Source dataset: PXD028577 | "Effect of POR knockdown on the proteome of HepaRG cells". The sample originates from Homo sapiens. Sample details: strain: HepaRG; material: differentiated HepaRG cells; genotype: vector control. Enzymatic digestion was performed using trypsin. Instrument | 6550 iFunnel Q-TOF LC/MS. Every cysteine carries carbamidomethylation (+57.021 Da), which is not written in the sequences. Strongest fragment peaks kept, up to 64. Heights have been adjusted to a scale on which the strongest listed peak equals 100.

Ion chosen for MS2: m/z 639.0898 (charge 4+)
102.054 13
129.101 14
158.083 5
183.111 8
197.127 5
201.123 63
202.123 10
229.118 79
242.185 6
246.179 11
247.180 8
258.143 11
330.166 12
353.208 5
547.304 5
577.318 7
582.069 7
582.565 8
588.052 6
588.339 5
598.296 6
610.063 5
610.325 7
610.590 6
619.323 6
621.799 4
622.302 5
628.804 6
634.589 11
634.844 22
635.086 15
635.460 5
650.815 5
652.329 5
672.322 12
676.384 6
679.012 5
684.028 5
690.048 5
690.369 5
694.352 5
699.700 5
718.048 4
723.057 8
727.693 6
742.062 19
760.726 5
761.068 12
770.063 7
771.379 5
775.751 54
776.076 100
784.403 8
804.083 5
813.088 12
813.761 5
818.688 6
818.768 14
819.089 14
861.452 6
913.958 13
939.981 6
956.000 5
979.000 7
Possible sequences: no confident match
Observed mass: 2552.330 Da